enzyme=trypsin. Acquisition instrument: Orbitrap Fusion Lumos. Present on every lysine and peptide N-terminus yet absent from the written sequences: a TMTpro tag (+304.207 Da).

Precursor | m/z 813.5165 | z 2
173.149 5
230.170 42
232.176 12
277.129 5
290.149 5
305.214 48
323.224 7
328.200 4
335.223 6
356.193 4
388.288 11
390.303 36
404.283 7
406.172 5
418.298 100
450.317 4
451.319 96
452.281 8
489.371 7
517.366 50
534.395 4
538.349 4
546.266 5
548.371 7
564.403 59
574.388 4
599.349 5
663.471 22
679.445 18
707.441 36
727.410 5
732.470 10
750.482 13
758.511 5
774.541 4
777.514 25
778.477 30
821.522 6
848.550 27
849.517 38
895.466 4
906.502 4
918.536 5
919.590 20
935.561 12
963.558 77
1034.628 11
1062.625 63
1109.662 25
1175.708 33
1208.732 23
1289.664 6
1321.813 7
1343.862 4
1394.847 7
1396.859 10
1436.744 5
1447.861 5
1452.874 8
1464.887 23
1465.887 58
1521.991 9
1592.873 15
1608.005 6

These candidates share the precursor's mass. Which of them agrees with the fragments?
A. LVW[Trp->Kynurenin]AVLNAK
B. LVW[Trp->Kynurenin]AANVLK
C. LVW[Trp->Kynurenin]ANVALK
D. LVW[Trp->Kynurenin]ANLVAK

LVW[Trp->Kynurenin]AANVLK (B). Looking at matched b and y ions, we get 10 for A, 16 for B, 12 for C and 10 for D.

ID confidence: probable
Assigned peaks: {"418.298": "b1", "451.319": "y1", "963.558": "b6", "1062.625": "b7", "564.403": "y2", "517.366": "b2", "305.214": "tag ion", "849.517": "b5", "707.441": "b3", "390.303": "a1", "1175.708": "b8", "778.477": "b4", "848.550": "y5", "777.514": "y4", "1109.662": "y7", "1208.732": "y8", "663.471": "y3", "919.590": "y6", "679.445": "a3", "750.482": "a4", "935.561": "a6", "1034.628": "a7", "489.371": "a2", "821.522": "a5", "290.149": "internal-VW[Trp->Kynurenin]", "356.193": "internal-AANV"}